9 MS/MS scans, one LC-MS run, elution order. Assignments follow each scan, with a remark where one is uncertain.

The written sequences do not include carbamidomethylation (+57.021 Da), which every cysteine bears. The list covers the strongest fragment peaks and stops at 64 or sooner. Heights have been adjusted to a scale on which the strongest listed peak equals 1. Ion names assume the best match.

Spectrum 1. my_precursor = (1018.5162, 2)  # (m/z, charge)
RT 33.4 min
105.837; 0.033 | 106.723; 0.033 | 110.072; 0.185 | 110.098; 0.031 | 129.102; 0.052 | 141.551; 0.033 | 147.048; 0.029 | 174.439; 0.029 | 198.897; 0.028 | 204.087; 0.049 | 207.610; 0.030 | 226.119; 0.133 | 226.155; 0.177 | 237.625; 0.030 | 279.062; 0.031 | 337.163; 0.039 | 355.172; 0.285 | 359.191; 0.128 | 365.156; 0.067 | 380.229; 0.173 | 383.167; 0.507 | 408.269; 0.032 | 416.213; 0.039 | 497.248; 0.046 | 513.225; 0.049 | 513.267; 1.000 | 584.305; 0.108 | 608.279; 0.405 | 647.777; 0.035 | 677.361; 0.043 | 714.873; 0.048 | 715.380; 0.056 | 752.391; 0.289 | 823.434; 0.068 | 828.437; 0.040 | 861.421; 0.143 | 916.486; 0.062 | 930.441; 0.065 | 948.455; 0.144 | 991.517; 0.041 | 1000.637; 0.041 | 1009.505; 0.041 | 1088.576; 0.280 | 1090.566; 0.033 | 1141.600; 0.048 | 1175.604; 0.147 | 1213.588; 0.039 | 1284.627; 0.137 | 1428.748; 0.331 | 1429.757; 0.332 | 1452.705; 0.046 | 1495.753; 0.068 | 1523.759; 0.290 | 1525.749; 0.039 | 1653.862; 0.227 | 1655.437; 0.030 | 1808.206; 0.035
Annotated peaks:
ion	m/z
y3 +PKD	359.191
y4 +G	416.213
y5 +P	513.267
y6 +A	584.305
y8 +PA	752.391
y9 +A	823.434
y11 +PA	991.517
y12 +P	1088.576
y13 +S	1175.604
y16 +PGV	1428.748
y16++	714.873
y18 +PQ	1653.862
b4	383.167
b6 +PQ	608.279
b9 +PGV	861.421
b10 +S	948.455
b13 +PPA	1213.588
b14 +A	1284.627
b16 +PA	1452.705
b17 +A	1523.759
b4-H2O	365.156
b10-H2O	930.441
a4	355.172
parent-H2O++	1009.505
int(PQ)	226.119
int(PK)	226.155
int(PGPK)	380.229
imm. H	110.072
y16++ isotope	715.380
y16 isotope	1429.757
Peptide matches:
#1 GSTHPQPGVSPPAAPAAPGPKD - 99%
Intensity explained: 85%; Species: Homo sapiens; Precursor neutral mass: 2035.018 Da; Residues the ladder does not order: G1-H4, P5-Q6, P7-V9, P12-A13, P15-A16, P20-D22

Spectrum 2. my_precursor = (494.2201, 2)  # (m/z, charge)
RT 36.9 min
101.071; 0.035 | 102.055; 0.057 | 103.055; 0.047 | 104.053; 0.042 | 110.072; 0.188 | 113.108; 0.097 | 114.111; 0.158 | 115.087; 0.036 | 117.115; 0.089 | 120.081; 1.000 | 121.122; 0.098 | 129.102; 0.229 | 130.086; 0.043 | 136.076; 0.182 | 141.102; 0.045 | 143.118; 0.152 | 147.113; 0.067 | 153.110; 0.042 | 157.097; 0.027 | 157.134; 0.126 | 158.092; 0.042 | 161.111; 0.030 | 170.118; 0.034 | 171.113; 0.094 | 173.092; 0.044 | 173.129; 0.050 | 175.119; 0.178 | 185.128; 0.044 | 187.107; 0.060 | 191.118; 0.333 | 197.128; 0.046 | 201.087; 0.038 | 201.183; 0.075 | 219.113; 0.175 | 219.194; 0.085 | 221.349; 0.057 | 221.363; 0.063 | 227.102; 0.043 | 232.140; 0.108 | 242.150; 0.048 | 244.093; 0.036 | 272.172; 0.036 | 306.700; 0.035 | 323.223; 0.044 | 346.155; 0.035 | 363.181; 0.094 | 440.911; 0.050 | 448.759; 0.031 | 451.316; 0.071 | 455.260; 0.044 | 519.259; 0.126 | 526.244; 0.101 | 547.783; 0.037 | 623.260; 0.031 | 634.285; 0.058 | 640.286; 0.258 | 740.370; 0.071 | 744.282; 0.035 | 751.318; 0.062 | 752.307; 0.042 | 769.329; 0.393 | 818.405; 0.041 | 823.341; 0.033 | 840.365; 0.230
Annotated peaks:
ion	m/z
y1 +R	175.119
y2 +G	232.140
y3 +M	363.181
y4 +Y	526.244
y5 +N	640.286
y6 +E	769.329
y7 +A	840.365
b2 +FA	219.113
y1-NH3	158.092
y3-NH3	346.155
y5-NH3	623.260
y6-H2O	751.318
y6-NH3	752.307
y7-NH3	823.341
a2	191.118
int(AE-CO)	173.092
int(AE)	201.087
int(EN)	244.093
imm. E	102.055
imm. M	104.053
imm. F	120.081
imm. Y	136.076
Peptide matches:
#1 FAENYMGR - 99%
Intensity explained: 55%; Species: Homo sapiens; Precursor neutral mass: 986.426 Da; Residues the ladder does not order: none

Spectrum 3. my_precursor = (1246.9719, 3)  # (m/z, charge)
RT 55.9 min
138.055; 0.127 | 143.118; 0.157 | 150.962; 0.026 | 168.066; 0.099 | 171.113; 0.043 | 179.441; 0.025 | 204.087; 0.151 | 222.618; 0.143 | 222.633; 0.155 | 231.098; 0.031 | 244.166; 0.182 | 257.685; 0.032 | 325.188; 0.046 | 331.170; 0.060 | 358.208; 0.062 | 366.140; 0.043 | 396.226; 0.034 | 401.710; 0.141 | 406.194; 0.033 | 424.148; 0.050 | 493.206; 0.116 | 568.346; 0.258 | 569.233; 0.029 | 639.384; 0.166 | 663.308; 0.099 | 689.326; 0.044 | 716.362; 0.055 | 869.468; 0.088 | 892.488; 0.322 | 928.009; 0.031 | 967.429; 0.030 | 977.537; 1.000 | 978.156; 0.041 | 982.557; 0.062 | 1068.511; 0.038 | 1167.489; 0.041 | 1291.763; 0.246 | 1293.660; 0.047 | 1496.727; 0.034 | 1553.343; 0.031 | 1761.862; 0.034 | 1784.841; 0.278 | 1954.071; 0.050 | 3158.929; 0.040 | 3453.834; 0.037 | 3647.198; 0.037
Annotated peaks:
ion	m/z
y2 +PK	244.166
y3 +N	358.208
y5 +PL	568.346
y6 +A	639.384
y8 +TE	869.468
y9 +L	982.557
b3-H2O	396.226
Peptide matches:
#1 [+43.0058]-EKIWHHSFYNELRVAPEEHPTLLTEAPLNPK - 60%
Precursor neutral mass: 3737.894 Da

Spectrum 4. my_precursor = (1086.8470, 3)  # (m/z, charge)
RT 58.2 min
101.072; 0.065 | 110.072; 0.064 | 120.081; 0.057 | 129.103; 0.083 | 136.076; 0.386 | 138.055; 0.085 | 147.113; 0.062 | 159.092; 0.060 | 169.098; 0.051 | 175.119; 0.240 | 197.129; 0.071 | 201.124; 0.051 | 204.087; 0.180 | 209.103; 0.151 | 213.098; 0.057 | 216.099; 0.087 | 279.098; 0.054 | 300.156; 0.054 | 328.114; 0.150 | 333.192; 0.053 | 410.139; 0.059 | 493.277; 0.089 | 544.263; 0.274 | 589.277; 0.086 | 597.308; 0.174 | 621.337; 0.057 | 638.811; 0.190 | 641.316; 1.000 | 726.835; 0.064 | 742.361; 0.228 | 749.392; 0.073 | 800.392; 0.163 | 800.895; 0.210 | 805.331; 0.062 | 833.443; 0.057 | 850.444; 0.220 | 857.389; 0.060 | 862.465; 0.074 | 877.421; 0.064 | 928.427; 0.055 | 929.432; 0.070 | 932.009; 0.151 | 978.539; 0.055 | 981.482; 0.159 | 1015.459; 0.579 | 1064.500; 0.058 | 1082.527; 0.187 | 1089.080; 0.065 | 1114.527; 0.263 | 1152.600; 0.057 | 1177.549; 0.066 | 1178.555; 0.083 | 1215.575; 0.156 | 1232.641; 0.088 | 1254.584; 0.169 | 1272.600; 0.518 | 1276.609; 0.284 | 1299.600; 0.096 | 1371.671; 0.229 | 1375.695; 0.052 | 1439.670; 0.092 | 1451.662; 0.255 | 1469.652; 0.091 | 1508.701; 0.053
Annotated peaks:
ion	m/z
y2 +HG	213.098
y5 +PPH	544.263
y6 +P	641.316
y7 +T	742.361
y8 +D	857.389
y9 +A	928.427
y10 +S	1015.459
y11 +V	1114.527
y12 +T	1215.575
y13 +G	1272.600
y14 +V	1371.671
b6	597.308
b9 +QQQ	981.482
b10 +T	1082.527
b14	1508.701
y13-H2O	1254.584
b12-H2O	1276.609
int(TV)	201.124
int(SQ)	216.099
int(PDD)	328.114
int(PPGIQ)	493.277
int(PPGIQQ)	621.337
imm. Q	101.072
imm. H	110.072
imm. Y	136.076
y9 isotope	929.432
Peptide matches:
#1 MTPPGIQQQTPDDVYSQVGTVSADTPPPHHG via the M+1 peak - 90%
Intensity explained: 59%; Species: Homo sapiens; Precursor neutral mass: 3257.519 Da (M+1 peak); Residues the ladder does not order: M1-I6, P11-V14, Y15-Q17, P27-H29, H30-G31

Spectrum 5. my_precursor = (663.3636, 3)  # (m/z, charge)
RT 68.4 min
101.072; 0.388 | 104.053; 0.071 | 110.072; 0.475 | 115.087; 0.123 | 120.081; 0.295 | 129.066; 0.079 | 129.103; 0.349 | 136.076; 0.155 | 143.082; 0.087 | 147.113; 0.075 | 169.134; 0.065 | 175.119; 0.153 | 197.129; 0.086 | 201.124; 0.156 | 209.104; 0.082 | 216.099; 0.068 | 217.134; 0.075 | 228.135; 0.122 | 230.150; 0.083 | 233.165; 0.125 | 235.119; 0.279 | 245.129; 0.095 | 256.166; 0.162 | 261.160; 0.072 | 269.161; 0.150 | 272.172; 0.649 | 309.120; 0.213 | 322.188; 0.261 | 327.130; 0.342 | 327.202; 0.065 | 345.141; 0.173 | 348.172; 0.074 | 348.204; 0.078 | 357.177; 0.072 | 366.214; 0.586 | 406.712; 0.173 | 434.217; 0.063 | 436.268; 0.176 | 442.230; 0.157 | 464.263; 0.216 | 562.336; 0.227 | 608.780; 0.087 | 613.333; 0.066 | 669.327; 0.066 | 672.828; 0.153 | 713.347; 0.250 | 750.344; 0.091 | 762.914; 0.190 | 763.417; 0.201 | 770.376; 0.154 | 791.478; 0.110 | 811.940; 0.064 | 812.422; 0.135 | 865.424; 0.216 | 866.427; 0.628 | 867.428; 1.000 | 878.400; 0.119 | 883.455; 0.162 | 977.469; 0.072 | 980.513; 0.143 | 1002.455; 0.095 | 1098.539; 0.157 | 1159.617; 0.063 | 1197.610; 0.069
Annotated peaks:
ion	m/z
y2 +HL	269.161
y3 +P	366.214
y5 +PV	562.336
y7 +TK	791.478
y13++	762.914
b2 +AA	143.082
b3 +L	256.166
b4 +A	327.202
b5 +H	464.263
b10	1098.539
b11 +V	1197.610
b15++	811.940
y3-H2O	348.204
a2	115.087
a5	436.268
int(LAH)	322.188
imm. Q	101.072
imm. H	110.072
imm. F	120.081
y13++ isotope	763.417
Peptide matches:
#1 AALAHPFFQDVTKPVPHL - 99%
Intensity explained: 35%; Species: Homo sapiens; Precursor neutral mass: 1987.069 Da; Residues the ladder does not order: P6-D10, T12-K13, P14-V15, H17-L18

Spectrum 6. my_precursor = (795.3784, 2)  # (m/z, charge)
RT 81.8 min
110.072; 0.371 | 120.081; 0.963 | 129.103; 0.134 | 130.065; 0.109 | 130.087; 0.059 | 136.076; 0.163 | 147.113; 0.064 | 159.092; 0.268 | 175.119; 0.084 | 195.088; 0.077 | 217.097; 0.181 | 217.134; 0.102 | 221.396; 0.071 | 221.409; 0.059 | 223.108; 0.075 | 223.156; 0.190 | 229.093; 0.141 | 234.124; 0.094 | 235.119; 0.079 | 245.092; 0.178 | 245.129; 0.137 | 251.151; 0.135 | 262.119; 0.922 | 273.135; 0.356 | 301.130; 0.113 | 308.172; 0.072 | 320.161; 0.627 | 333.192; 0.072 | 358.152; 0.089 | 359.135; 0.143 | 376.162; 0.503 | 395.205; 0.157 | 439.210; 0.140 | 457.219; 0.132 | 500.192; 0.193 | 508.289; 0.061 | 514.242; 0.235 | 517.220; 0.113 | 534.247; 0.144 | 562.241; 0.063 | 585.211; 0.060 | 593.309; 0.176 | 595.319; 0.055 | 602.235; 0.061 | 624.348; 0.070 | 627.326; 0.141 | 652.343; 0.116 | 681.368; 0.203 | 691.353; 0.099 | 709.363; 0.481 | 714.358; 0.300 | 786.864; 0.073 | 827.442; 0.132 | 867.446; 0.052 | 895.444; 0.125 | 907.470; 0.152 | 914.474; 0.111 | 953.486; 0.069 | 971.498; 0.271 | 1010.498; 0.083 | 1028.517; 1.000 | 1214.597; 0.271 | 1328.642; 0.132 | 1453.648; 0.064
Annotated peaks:
ion	m/z
y2 +FG	223.108
y3 +P	320.161
y4 +H	457.219
y5 +G	514.242
y6 +L	627.326
y7 +S	714.358
y8 +L	827.442
y9 +S	914.474
y10 +G	971.498
y11 +G	1028.517
y12 +W	1214.597
y13 +N	1328.642
b2 +FN	262.119
b3 +N	376.162
b4 +W	562.241
y4-H2O	439.210
y10-H2O	953.486
y11-H2O	1010.498
b2-NH3	245.092
b3-H2O	358.152
b3-NH3	359.135
b5-NH3	602.235
a2	234.124
a4	534.247
parent-NH3++	786.864
int(GH)	195.088
int(PF-CO)	217.134
int(NN)	229.093
int(HP)	235.119
int(PF)	245.129
int(NW-CO)	273.135
int(NW)	301.130
int(LGH)	308.172
int(SLGH)	395.205
imm. H	110.072
imm. F	120.081
imm. W	159.092
Peptide matches:
#1 FNNWGGSLSLGHPFG - 99%
Intensity explained: 73%; Species: Homo sapiens; Precursor neutral mass: 1588.742 Da; Residues the ladder does not order: F1-N2, F14-G15

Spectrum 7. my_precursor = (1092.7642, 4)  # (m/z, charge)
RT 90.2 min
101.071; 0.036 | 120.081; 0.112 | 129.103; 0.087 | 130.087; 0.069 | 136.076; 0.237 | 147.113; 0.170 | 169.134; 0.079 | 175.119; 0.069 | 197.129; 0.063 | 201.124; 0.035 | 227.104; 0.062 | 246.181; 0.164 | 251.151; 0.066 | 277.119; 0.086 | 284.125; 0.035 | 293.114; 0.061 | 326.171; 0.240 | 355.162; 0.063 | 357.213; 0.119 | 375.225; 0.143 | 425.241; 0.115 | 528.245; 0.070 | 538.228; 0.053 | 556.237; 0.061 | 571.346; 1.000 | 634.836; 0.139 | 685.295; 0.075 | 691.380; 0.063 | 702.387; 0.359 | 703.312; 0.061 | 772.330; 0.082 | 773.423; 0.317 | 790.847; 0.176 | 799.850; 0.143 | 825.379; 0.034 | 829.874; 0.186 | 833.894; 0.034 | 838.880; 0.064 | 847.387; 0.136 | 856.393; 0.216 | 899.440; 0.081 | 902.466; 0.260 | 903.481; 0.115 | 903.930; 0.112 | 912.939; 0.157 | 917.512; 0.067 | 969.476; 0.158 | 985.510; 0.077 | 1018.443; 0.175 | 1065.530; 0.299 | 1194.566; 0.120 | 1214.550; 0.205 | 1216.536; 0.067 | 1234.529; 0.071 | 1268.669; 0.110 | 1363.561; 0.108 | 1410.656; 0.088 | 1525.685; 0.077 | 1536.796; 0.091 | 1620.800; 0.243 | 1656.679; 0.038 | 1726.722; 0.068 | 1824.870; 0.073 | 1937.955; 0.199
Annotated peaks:
ion	m/z
y1 +K	147.113
y2 +V	246.181
y3 +E	375.225
y5 +PV	571.346
y6 +M	702.387
y7 +A	773.423
y8 +E	902.466
y9 +Y	1065.530
y10 +E	1194.566
y12 +SE	1410.656
y13 +D	1525.685
y23++	1214.550
y1-H2O	129.103
y1-NH3	130.087
y3-H2O	357.213
int(PV-CO)	169.134
int(PV)	197.129
int(SI)	201.124
int(PE)	227.104
int(PEG)	284.125
int(EY)	293.114
int(PVE)	326.171
int(PEGA)	355.162
int(PVEV)	425.241
imm. Q	101.071
imm. F	120.081
imm. Y	136.076
Peptide matches:
#1 HVEGTECLQASQCTLLIPEGAGGSFSIDSEEYEAMPVEVK - 90%
Intensity explained: 55%; Species: Homo sapiens; Precursor neutral mass: 4367.028 Da; Residues the ladder does not order: H1-I17, P18-I27, S29-E30, P36-V37

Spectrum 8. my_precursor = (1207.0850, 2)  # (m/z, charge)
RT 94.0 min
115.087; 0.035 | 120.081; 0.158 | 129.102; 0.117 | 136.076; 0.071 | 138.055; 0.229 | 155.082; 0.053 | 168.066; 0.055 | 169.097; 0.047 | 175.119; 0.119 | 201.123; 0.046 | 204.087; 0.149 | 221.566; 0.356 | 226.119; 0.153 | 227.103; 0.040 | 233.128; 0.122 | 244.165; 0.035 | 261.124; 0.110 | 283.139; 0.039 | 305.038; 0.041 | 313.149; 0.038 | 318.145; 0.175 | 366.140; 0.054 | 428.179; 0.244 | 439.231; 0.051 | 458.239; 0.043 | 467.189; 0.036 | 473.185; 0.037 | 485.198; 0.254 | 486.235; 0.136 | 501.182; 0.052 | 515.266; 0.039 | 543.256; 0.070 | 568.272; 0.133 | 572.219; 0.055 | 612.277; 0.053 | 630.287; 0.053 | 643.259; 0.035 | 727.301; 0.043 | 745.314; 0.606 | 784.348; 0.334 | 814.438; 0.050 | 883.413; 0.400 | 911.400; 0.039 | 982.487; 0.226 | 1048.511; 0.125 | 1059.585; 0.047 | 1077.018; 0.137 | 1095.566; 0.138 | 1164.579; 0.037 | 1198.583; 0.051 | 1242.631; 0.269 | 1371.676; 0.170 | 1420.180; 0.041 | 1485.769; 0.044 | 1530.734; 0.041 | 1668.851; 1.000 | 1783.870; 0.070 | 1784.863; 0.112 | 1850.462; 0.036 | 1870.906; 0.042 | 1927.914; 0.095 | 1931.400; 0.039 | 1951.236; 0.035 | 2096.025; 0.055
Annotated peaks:
ion	m/z
y1 +R	175.119
y3 +TY	439.231
y4 +E	568.272
y6 +SE	784.348
y7 +V	883.413
y8 +V	982.487
y9 +L	1095.566
y10 +F	1242.631
y11 +E	1371.676
y14 +PSL	1668.851
y15 +D	1783.870
y16 +S	1870.906
y17 +G	1927.914
y19 +PA	2096.025
y19++	1048.511
y20++ +G	1077.018
b2 +PY	261.124
b3 +G	318.145
b5 +PA	486.235
b6 +G	543.256
b7 +S	630.287
b8 +D	745.314
b15	1530.734
b7-H2O	612.277
b8-H2O	727.301
a2	233.128
a5	458.239
int(GP)	155.082
int(PA)	169.097
int(SL)	201.123
int(GPA)	226.119
int(GPAG)	283.139
int(PAGS)	313.149
int(PAGSD)	428.179
imm. F	120.081
imm. Y	136.076
y15 isotope	1784.863
Peptide matches:
#1 PYGPAGSDPSLEFLVVSEETYR - 99%
Intensity explained: 74%; Species: Homo sapiens; Precursor neutral mass: 2412.155 Da; Residues the ladder does not order: P1-Y2, P4-A5, P9-L11, S17-E18, T20-Y21

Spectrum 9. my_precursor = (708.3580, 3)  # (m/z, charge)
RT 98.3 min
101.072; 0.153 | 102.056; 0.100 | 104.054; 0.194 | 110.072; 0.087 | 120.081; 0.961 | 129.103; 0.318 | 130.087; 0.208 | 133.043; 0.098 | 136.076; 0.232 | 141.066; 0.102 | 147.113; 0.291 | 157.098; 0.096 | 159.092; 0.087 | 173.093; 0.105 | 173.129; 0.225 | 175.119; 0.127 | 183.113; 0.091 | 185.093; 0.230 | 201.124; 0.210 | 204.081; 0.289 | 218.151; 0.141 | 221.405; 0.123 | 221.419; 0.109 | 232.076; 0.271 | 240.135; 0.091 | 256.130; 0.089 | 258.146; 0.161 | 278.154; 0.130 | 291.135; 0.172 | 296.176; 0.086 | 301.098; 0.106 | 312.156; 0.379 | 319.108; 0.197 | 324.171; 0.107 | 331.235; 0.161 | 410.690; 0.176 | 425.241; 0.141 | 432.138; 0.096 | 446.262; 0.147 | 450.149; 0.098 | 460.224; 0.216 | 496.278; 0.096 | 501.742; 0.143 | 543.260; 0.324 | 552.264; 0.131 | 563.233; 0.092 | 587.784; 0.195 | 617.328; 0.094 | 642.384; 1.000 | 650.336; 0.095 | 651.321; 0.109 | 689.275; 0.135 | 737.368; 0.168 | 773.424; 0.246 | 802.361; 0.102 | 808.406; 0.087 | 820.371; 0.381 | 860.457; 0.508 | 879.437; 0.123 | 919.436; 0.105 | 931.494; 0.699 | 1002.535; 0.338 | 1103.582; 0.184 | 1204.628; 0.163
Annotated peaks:
ion	m/z
y1 +K	147.113
y2 +A	218.151
y3 +I	331.235
y4 +D	446.262
y6 +PV	642.384
y7 +M	773.424
y8 +S	860.457
y9 +A	931.494
y10 +A	1002.535
y11 +T	1103.582
y12 +T	1204.628
b2 +CA	232.076
b3 +S	319.108
b4 +M	450.149
b5 +I	563.233
b8 +SGL	820.371
b9 +V	919.436
y1-H2O	129.103
y1-NH3	130.087
y2-NH3	201.124
b3-H2O	301.098
b4-H2O	432.138
b7-H2O	689.275
b8-H2O	802.361
a1	133.043
a2	204.081
int(TA)	173.093
int(ISG-H2O)	240.135
int(ISG)	258.146
int(PVD)	312.156
int(PVDI)	425.241
int(PVDIA)	496.278
imm. M	104.054
Peptide matches:
#1 CASMISGLVTTAASMPVDIAK - 99%
Intensity explained: 60%; Species: Homo sapiens; Precursor neutral mass: 2122.052 Da; Residues the ladder does not order: C1-A2, S6-L8, P16-V17

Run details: The specimen is from Homo sapiens. Fragmentation used: HCD.